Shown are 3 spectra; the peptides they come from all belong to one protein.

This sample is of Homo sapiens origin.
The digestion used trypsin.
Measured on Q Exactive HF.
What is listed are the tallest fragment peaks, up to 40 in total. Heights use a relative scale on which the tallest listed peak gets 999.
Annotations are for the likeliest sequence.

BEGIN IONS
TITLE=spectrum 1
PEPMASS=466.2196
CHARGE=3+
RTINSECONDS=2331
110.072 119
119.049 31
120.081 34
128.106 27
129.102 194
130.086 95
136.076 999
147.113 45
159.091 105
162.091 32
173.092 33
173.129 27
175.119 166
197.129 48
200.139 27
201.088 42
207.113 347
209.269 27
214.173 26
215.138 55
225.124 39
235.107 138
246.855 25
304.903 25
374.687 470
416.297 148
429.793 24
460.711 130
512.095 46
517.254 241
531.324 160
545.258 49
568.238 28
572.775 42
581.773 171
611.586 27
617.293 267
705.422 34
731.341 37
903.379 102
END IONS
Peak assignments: y_1 = 175.119 | y_5^2+ = 374.687 | y_7^2+ = 460.711 | y_8^2+ = 517.254 | y_9^2+ = 581.773 | y_10^2+ = 617.293 | b_2 = 235.107 | y_4-NH3 = 545.258 | y_5-NH3 = 731.341 | a_2 = 207.113 | int. AE-CO = 173.092 | int. AE = 201.088 | imm Y = 136.076 | imm W = 159.091
Candidate peptides: {"YAELGDWC(+57.02)ARR": 0.99}

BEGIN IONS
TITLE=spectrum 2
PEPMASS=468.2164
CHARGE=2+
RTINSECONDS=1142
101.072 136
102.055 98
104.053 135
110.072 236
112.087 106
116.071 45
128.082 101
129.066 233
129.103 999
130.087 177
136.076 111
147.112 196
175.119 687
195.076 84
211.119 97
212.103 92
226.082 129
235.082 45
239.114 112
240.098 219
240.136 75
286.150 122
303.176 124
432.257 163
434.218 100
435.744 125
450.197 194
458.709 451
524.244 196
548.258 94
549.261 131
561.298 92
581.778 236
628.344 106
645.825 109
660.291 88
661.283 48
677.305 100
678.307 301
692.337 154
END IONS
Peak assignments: y_1 = 175.119 | y_3 = 432.257 | y_4 = 561.298 | y_5 = 692.337 | y_2-H2O = 286.150 | b_2-H2O = 226.082 | a_1 = 101.072 | imm E = 102.055 | imm M = 104.053 | imm R-NH3 = 112.087
Candidate peptides: {"QDMEKER": 0.99}

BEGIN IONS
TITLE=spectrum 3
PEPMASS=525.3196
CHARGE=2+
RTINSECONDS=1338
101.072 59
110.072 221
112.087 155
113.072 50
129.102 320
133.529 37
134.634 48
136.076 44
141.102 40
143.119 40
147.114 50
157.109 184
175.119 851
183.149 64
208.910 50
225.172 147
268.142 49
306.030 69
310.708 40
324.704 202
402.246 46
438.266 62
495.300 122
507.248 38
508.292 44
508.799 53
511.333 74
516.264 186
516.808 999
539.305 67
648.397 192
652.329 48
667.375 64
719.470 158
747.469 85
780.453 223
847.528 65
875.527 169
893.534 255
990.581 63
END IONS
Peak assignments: y_1 = 175.119 | y_3 = 402.246 | y_4 = 539.305 | y_5 = 667.375 | y_6 = 780.453 | y_7 = 893.534 | b_4 = 511.333 | b_5 = 648.397 | b_5^2+ = 324.704 | b_6 = 747.469 | b_7 = 875.527 | b_7^2+ = 438.266 | y_1-H2O = 157.109 | a_6 = 719.470 | a_7 = 847.528 | parent-NH3^2+ = 516.808 | imm Q = 101.072 | imm H = 110.072 | imm R-NH3 = 112.087
Candidate peptides: {"RILQHVQR": 0.99}

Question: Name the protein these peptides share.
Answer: N-acylglucosamine 2-epimerase (RENBP, P51606).

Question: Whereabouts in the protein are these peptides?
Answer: QDMEKER (9-15), YAELGDWCARR (213-223), RILQHVQR (223-230).

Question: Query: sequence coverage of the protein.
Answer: The covered part amounts to 25 of 427 residues (6%).